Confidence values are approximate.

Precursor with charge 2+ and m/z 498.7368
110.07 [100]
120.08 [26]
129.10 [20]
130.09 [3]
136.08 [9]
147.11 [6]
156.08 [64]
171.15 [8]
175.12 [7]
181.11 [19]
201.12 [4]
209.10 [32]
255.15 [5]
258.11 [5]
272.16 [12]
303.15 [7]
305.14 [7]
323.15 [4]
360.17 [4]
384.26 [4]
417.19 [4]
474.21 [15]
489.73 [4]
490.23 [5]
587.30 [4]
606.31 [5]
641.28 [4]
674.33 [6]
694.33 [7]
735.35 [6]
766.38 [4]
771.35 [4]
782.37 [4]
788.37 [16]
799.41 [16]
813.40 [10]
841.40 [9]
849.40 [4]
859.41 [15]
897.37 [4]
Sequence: HANSLGGGFH
Certainty: 99%
Modified residues: none
Formula: C43H61N15O13
Theoretical neutral mass: 995.4573 Da
Precursor error: +1.7 ppm
Share of listed intensity explained: 74%
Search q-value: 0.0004
Source protein: Glycine amidinotransferase, mitochondrial (gatm, Q6PH19)
Location: 396-405
Protein's organism: Danio rerio
Neutral mass: 995.459 Da
Order not shown by the fragments: none
Matched peaks:
110.07: immonium H
156.08: y1
209.10: b2
120.08: immonium F
181.11: a2
788.37: y8
859.41: y9
474.21: y5
813.40: a9
841.40: b9
305.14: b3-H2O
694.33: b8
303.15: y2
674.33: y7
490.23: parent-NH3++
587.30: y6
417.19: y4
489.73: parent-H2O++
201.12: int SL
360.17: y3
771.35: y8-NH3
323.15: b3

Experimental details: Sample origin: Danio rerio. Sample details: material: gut; genotype: wild type. Cleavage enzyme: trypsin. Acquired on Orbitrap Exploris 480 with HCD.